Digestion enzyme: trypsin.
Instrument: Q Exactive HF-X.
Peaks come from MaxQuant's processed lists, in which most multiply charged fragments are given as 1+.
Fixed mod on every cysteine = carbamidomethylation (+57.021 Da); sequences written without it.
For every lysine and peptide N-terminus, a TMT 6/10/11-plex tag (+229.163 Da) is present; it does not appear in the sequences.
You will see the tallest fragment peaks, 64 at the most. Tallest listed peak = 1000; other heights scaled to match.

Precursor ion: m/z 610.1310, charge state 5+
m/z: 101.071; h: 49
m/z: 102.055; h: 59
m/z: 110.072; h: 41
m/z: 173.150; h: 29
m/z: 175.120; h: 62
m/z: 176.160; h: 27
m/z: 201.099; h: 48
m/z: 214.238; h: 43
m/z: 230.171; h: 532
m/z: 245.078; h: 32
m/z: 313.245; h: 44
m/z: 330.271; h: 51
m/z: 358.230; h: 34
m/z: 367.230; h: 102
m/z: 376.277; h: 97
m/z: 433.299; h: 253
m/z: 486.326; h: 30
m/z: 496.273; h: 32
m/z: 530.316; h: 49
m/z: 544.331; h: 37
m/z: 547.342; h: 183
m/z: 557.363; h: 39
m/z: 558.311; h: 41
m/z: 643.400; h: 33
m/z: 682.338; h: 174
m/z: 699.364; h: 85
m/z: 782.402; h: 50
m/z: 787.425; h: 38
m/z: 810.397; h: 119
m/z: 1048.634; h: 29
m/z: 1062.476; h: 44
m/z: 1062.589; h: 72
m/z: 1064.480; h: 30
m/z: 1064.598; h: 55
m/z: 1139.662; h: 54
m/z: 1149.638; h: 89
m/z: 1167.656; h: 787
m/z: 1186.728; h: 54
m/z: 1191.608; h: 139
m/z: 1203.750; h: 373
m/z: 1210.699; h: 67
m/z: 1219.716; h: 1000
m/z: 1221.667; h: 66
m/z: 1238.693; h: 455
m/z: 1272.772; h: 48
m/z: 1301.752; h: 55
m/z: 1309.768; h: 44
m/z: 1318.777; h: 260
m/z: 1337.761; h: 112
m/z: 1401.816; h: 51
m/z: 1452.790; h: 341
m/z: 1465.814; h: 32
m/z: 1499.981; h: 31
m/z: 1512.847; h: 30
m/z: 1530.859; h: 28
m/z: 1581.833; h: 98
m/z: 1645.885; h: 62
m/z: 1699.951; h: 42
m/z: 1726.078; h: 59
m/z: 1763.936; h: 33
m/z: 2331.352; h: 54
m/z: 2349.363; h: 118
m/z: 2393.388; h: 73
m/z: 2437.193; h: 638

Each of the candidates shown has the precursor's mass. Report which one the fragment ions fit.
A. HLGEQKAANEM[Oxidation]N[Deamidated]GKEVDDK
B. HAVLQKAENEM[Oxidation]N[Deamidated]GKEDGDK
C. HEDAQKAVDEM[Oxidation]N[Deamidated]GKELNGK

Answer: C
The number of matched b and y ions is 2 for A, 3 for B and 15 for C.

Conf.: 0.95
Peak annotations: b6 (1167.656), whole tag (230.171), b7 (1238.693), y7 (1203.750), b9 (1452.790), y8 (1318.777), y2 (433.299), y3 (547.342), b4 (682.338), b5 (810.397), b8 (1337.761), b1 (367.230), b10 (1581.833), y1 (376.277), b6-H2O (1149.638), a7 (1210.699), b7-NH3 (1221.667), y11-CH4SO (1645.885), Imm-E (102.055), y8-NH3 (1301.752), y7-NH3 (1186.728), a6 (1139.662), y9-CH4SO (1401.816), a5 (782.402), Imm-Q (101.071), y3-NH3 (530.316), a8 (1309.768), Imm-H (110.072), internal AQK (557.363), internal GKE (544.331), y4-NH3 (643.400), y9 (1465.814), internal ED (245.078), b2 (496.273), internal QK (486.326), y10-CH4SO (1530.859)